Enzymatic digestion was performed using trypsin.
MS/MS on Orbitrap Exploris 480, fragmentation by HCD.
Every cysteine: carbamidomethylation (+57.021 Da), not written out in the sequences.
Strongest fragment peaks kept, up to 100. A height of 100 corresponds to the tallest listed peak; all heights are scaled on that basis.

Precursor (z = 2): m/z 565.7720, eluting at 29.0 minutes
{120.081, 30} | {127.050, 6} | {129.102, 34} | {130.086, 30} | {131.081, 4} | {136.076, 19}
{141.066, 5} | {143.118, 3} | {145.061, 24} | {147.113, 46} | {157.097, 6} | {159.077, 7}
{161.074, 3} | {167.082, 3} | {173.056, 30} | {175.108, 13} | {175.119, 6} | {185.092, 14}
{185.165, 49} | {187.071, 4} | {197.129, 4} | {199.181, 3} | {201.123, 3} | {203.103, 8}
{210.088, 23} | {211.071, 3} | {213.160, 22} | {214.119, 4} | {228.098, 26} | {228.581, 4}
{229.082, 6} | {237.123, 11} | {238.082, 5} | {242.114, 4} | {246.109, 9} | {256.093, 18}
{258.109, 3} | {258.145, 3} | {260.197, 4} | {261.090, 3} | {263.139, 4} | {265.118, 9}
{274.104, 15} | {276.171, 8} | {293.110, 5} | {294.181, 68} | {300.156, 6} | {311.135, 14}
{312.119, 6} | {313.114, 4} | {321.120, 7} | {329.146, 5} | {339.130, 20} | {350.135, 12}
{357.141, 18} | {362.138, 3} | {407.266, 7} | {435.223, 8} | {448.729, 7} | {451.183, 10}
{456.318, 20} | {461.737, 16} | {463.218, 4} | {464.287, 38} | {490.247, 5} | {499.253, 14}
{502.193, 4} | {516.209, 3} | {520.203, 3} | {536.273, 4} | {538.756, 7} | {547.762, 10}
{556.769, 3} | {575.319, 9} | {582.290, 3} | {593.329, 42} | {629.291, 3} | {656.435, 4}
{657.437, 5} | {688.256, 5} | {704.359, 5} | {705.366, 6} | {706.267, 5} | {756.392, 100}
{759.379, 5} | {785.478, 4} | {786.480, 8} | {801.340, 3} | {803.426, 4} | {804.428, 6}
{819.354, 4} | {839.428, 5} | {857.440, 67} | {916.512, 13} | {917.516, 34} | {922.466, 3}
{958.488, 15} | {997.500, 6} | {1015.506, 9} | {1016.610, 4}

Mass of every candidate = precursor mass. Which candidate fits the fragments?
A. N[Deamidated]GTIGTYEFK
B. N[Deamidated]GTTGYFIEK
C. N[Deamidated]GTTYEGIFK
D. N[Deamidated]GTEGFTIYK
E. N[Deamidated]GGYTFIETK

C fits best. Matched fragment ions of the b and y series: 7 for A, 7 for B, 11 for C, 6 for D and 4 for E.

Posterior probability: 99%
Interpreted peaks: 120.08 -> imm(F), 129.10 -> y1-H2O, 130.09 -> y1-NH3, 131.08 -> int GT-CO, 136.08 -> imm(Y), 141.07 -> int GT-H2O, 145.06 -> a2, 147.11 -> y1, 159.08 -> int GT, 173.06 -> b2, 175.11 -> int TT-CO, 185.09 -> int TT-H2O, 187.07 -> int EG, 203.10 -> int TT, 237.12 -> int TY-CO, 246.11 -> a3, 256.09 -> b3-H2O, 265.12 -> int TY, 274.10 -> b3, 276.17 -> y2-H2O, 294.18 -> y2, 300.16 -> int EGI, 350.14 -> int YEG, 357.14 -> b4-H2O, 407.27 -> y3, 451.18 -> int TYEG, 463.22 -> int YEGI, 464.29 -> y4, 499.25 -> y9-H2O^2, 520.20 -> b5-H2O, 556.77 -> prec-H2O^2, 575.32 -> y5-H2O, 593.33 -> y5, 706.27 -> b7-H2O, 756.39 -> y6, 819.35 -> b8-H2O, 839.43 -> y7-H2O, 857.44 -> y7, 958.49 -> y8, 997.50 -> y9-H2O, 1015.51 -> y9